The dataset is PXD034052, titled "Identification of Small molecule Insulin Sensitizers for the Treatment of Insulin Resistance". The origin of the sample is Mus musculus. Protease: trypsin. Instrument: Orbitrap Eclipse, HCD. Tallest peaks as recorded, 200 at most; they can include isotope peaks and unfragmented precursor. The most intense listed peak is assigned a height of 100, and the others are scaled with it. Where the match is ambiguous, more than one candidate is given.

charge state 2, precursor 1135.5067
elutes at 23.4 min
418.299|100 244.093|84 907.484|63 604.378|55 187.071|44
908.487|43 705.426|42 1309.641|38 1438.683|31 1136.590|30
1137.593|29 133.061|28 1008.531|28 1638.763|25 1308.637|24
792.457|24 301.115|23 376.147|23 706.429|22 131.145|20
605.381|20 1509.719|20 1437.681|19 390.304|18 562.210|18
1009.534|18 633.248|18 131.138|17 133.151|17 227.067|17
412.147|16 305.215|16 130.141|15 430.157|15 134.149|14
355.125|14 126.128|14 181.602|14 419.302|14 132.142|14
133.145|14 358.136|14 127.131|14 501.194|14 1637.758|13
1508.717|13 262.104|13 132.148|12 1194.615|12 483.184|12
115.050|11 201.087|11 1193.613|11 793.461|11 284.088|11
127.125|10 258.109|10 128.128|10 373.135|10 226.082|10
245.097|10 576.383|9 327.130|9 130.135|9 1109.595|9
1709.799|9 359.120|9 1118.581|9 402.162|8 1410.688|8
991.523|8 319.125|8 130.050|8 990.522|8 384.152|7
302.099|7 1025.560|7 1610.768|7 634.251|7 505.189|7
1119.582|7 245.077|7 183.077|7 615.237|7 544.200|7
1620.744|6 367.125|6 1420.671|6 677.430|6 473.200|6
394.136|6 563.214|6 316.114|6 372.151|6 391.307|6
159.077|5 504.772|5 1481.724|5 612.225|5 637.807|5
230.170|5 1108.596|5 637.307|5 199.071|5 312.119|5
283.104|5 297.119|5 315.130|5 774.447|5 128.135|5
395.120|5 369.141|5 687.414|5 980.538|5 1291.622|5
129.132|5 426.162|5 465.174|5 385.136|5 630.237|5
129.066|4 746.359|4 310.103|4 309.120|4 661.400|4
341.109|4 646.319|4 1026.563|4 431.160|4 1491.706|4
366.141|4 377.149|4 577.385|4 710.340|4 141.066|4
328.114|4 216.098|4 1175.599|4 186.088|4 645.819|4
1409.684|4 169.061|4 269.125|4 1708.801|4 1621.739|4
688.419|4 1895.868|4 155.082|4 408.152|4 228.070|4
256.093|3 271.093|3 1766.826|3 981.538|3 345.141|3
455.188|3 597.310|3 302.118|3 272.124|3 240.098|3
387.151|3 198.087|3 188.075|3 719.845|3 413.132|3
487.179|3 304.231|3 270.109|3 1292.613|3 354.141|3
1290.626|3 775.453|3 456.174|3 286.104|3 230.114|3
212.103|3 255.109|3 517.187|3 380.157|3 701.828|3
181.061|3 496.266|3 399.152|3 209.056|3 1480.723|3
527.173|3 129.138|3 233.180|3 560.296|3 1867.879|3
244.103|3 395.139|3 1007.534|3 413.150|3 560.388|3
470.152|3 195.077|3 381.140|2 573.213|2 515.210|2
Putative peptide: (+304.21)-LWTSDTQGDEAEAGEGGEN (0.99)
Modifications: a TMTpro tag on the N-terminus; Theoretical neutral mass: 2268.9943 Da; Mass error: +2.0 ppm; Explained intensity: 73%; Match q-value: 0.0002; From protein: 14-3-3 protein zeta/delta (Ywhaz, P63101); Species: Mus musculus; Precursor neutral mass: 2268.999 Da
Peak annotations:
| m/z | ion |
|---|---|
| 262.104 | y_2 |
| 319.125 | y_3 |
| 376.147 | y_4 |
| 505.189 | y_5 |
| 562.210 | y_6 |
| 633.248 | y_7 |
| 418.299 | b_1 |
| 604.378 | b_2 |
| 705.426 | b_3 |
| 792.457 | b_4 |
| 907.484 | b_5 |
| 1008.531 | b_6 |
| 1193.613 | b_8 |
| 1308.637 | b_9 |
| 1437.681 | b_10 |
| 1508.717 | b_11 |
| 1637.758 | b_12 |
| 1708.801 | b_13 |
| 115.050 | y_1-H2O |
| 244.093 | y_2-H2O |
| 245.077 | y_2-NH3 |
| 301.115 | y_3-H2O |
| 302.099 | y_3-NH3 |
| 358.136 | y_4-H2O |
| 359.120 | y_4-NH3 |
| 487.179 | y_5-H2O |
| 544.200 | y_6-H2O |
| 615.237 | y_7-H2O |
| 687.414 | b_3-H2O |
| 774.447 | b_4-H2O |
| 990.522 | b_6-H2O |
| 1118.581 | b_7-H2O |
| 1175.599 | b_8-H2O |
| 1290.626 | b_9-H2O |
| 1291.622 | b_9-NH3 |
| 1620.744 | b_12-NH3 |
| 390.304 | a_1 |
| 576.383 | a_2 |
| 677.430 | a_3 |
| 980.538 | a_6 |
| 1409.684 | a_10 |
| 1480.723 | a_11 |
| 129.066 | AG internal |
| 159.077 | GE-CO internal |
| 169.061 | GE-H2O internal |
| 183.077 | EA-H2O internal |
| 186.088 | QG internal |
| 187.071 | GE internal |
| 201.087 | EA internal |
| 212.103 | TQ-H2O internal |
| 230.114 | TQ internal |
| 240.098 | EAG-H2O internal |
| 258.109 | EAG internal |
| 272.124 | AEA internal |
| 315.130 | AGEG internal |
| 316.114 | DEA internal |
| 327.130 | DTQ-H2O internal |
| 345.141 | DTQ internal |
| 373.135 | GDEA internal |
| 387.151 | EAGE internal |
| 402.162 | DTQG internal |
| 430.157 | QGDE internal |
| 305.215 | whole tag |
| 126.128 | reporter |
| 127.125 | reporter |
| 127.131 | reporter |
| 128.128 | reporter |
| 128.135 | reporter |
| 129.132 | reporter |
| 129.138 | reporter |
| 130.135 | reporter |
| 130.141 | reporter |
| 131.138 | reporter |
| 131.145 | reporter |
| 132.142 | reporter |
| 132.148 | reporter |
| 133.145 | reporter |
| 133.151 | reporter |
| 134.149 | reporter |
| 188.075 | GE internal isotope |
| 245.097 | y_2-H2O isotope |
| 302.118 | y_3-H2O isotope |
| 377.149 | y_4 isotope |
| 391.307 | a_1 isotope |
| 419.302 | b_1 isotope |
| 431.160 | QGDE internal isotope |
| 563.214 | y_6 isotope |
| 577.385 | a_2 isotope |
| 605.381 | b_2 isotope |
| 634.251 | y_7 isotope |
| 688.419 | b_3-H2O isotope |
| 706.429 | b_3 isotope |
| 775.453 | b_4-H2O isotope |
| 793.461 | b_4 isotope |
| 908.487 | b_5 isotope |
| 981.538 | a_6 isotope |
| 991.523 | b_6-H2O isotope |
| 1009.534 | b_6 isotope |
| 1119.582 | b_7-H2O isotope |
| 1194.615 | b_8 isotope |
| 1309.641 | b_9 isotope |
| 1438.683 | b_10 isotope |
| 1509.719 | b_11 isotope |
| 1621.739 | b_12-NH3 isotope |
| 1638.763 | b_12 isotope |